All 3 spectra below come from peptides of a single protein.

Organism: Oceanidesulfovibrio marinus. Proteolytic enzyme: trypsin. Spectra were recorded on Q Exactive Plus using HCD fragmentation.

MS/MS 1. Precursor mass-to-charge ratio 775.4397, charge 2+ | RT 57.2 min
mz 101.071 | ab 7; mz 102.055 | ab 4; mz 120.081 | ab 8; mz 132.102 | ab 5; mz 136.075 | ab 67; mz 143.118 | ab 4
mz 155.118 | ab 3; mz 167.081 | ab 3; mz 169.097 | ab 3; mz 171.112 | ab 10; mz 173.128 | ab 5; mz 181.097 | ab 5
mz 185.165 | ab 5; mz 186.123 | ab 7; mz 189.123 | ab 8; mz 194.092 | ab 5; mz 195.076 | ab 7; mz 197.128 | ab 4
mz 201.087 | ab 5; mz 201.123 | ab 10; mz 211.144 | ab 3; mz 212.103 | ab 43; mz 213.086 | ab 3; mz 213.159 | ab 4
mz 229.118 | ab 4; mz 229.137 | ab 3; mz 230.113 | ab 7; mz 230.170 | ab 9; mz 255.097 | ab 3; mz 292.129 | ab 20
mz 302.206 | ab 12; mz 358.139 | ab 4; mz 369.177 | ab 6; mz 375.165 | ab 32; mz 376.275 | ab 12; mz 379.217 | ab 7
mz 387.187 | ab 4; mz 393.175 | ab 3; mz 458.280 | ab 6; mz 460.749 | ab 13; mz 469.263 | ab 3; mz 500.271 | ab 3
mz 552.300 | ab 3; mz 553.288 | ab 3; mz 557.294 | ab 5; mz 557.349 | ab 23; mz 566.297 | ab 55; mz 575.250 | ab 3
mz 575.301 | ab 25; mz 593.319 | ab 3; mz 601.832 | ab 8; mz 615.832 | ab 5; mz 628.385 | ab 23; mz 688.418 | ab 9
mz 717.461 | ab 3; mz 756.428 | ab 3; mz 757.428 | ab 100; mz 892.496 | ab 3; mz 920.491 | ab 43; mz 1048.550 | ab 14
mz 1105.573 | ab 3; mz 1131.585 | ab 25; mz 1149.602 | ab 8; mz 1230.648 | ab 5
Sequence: [+229.1629]-DIVAEYQTVLGL
ID confidence: near certain
Annotation:
y1	132.10
y2	189.12
y3	302.21
b2	458.28
b3	557.35
b4	628.39
b5	757.43
b6	920.49
b7	1048.55
b8	1149.60
y2-H2O	171.11
b8-H2O	1131.59
b9-H2O	1230.65
a6	892.50
int(TV-CO)	173.13
int(IV-CO)	185.17
int(AE)	201.09
int(TV)	201.12
int(QT-H2O)	212.10
int(IV)	213.16
int(QT)	230.11
int(YQ)	292.13
int(YQT-H2O)	375.17
int(YQT)	393.18
immonium Q	101.07
immonium E	102.06
immonium Y	136.08
tag ion	230.17

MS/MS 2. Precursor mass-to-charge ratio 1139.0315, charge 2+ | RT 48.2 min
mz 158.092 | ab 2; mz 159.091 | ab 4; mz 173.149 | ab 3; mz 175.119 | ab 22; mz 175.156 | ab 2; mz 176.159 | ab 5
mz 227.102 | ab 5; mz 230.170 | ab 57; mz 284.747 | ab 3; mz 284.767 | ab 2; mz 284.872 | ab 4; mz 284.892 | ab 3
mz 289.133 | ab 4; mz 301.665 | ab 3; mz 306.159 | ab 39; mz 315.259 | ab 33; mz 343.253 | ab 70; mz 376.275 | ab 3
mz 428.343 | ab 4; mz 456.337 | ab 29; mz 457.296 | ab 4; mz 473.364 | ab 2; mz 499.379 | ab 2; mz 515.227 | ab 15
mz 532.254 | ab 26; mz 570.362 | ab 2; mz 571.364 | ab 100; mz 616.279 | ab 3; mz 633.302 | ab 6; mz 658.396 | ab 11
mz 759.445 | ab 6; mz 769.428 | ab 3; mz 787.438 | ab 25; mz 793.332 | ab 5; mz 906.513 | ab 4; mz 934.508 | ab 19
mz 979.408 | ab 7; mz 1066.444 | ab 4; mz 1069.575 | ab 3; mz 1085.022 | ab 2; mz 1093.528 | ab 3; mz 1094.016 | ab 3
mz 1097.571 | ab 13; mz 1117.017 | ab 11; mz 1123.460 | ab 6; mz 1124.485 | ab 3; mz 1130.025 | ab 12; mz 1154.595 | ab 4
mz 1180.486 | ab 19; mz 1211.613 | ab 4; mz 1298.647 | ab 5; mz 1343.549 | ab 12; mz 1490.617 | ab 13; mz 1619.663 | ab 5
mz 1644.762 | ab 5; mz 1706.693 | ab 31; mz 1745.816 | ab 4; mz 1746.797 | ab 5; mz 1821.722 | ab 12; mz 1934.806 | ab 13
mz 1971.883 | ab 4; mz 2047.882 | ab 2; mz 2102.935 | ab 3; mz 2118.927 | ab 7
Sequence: [+229.1629]-IIDSEFYGGSWC[+57.0215]TPEMR
ID confidence: near certain
Annotation:
y1	175.12
y2	306.16
y4	532.25
y5	633.30
y6	793.33
y7	979.41
y8	1066.44
y9	1123.46
y10	1180.49
y11	1343.55
y12	1490.62
y13	1619.66
y14	1706.69
y15	1821.72
y16	1934.81
b1	343.25
b2	456.34
b3	571.36
b4	658.40
b5	787.44
b6	934.51
b7	1097.57
b8	1154.60
b9	1211.61
b10	1298.65
b12	1644.76
b13	1745.82
b15	1971.88
b16	2102.94
y1-NH3	158.09
y2-NH3	289.13
y4-NH3	515.23
y5-NH3	616.28
b5-H2O	769.43
a1	315.26
a2	428.34
a5	759.45
a6	906.51
a7	1069.58
parent-H2O^2	1130.03
int(PE)	227.10
immonium W	159.09
tag ion	230.17

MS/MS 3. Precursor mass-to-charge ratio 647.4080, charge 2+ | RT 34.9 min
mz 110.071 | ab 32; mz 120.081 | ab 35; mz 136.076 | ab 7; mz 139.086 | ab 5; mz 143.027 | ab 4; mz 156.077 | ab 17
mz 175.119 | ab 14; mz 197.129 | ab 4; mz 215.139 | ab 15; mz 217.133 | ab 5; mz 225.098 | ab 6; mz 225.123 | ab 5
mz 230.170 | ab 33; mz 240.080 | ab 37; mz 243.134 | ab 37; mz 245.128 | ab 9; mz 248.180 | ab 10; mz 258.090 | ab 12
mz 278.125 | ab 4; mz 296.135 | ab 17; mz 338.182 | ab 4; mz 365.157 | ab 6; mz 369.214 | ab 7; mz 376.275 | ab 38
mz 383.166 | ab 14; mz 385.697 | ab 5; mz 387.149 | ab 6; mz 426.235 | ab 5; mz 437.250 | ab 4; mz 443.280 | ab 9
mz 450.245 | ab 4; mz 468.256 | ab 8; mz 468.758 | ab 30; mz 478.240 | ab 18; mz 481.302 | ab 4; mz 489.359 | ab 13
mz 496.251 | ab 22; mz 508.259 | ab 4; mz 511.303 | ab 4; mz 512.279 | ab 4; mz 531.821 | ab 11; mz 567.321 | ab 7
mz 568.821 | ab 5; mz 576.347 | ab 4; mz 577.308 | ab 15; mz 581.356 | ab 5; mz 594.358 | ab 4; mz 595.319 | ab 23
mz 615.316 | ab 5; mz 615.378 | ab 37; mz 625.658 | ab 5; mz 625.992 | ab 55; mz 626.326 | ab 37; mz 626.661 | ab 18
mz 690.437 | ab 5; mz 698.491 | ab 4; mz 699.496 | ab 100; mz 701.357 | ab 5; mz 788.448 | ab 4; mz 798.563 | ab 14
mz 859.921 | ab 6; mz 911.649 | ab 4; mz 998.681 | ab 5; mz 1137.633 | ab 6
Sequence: TGHSLVPLLK[+229.1629]
ID confidence: near certain
Annotation:
y1	376.28
y2	489.36
y4	699.50
y5	798.56
y6	911.65
y7	998.68
b3	296.14
b4	383.17
b5	496.25
b6	595.32
b3-H2O	278.13
b4-H2O	365.16
b5-H2O	478.24
b6-H2O	577.31
a5	468.26
a6	567.32
int(HSL)	338.18
int(HSLV)	437.25
immonium H	110.07
tag ion	230.17

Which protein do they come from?
Adenylosuccinate lyase (DQK91_02565, A0A6P1ZM09).

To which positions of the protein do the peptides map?
IIDSEFYGGSWCTPEMR (4-20), TGHSLVPLLK (78-87), DIVAEYQTVLGL (232-243).

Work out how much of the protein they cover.
They account for 39 of the protein's 460 residues (8%).